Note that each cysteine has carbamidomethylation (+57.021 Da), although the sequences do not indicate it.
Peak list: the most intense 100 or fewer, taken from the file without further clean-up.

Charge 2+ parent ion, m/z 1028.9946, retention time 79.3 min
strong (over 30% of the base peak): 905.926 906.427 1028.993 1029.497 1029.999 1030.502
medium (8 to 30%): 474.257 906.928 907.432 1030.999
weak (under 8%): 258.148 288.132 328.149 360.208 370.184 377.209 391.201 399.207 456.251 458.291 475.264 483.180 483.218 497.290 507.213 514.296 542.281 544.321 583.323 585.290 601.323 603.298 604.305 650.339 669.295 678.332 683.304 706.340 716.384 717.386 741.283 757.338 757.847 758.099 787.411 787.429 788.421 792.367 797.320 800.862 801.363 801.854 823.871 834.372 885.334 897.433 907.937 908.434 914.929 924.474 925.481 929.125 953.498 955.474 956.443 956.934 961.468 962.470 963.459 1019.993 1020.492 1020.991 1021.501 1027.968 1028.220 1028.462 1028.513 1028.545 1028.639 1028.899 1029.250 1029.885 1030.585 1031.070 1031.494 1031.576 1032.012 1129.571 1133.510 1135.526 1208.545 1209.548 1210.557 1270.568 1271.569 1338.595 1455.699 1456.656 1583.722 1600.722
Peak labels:
| m/z | ion |
|---|---|
| 377.209 | y3 +TEK |
| 474.257 | y4 +P |
| 603.298 | y5 +E |
| 716.384 | y6 +I |
| 961.468 | y8 +NM |
| 1133.510 | y10 +GD |
| 1270.568 | y11 +H |
| 1456.656 | y12 +W |
| 757.338 | y13++ +G |
| 1600.722 | y14 +S |
| 800.862 | y14++ |
| 905.926 | y16++ +PI |
| 955.474 | y17++ +V |
| 544.321 | b5 |
| 601.323 | b6 +G |
| 787.411 | b7 +W |
| 924.474 | b8 +H |
| 1210.557 | b11 +GDN |
| 1583.722 | b14 +MIE |
| 792.367 | b14++ |
| 258.148 | y2-H2O |
| 456.251 | y4-H2O |
| 585.290 | y5-H2O |
| 583.323 | b6-H2O |
| 1019.993 | p-H2O++ |
| 1028.993 | p++ |
| 328.149 | internal EPT |
| 678.332 | internal PISGWH |
| 475.264 | y4 isotope |
| 604.305 | y5 isotope |
| 717.386 | y6 isotope |
| 757.847 | y13++ isotope |
| 788.421 | b7 isotope |
| 801.363 | y14++ isotope |
| 906.427 | y16++ isotope |
| 906.928 | y16++ 2nd isotope |
| 907.432 | y16++ 3rd isotope |
| 925.481 | b8 isotope |
| 962.470 | y8 isotope |
| 1020.492 | p-H2O++ isotope |
| 1020.991 | p-H2O++ 2nd isotope |
| 1021.501 | p-H2O++ 3rd isotope |
| 1029.497 | p++ isotope |
| 1029.999 | p++ 2nd isotope |
| 1030.502 | p++ 3rd isotope |
| 1271.569 | y11 isotope |
Putative peptide: FVPISGWHGDNMIEPTEK
ID confidence: 99%
Modified residues: none | Cleavages seen: 13 of 17 | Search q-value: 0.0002 | Termini: one end was not made by the enzyme | Residues the ladder does not order: P3-I4, G9-D10, T16-K18

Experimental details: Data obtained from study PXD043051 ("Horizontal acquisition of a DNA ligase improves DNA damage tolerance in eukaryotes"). Derived from Adineta vaga. Experimental condition: material: whole animal soluble protein extract. Digestion protease: trypsin. Measured on timsTOF Pro.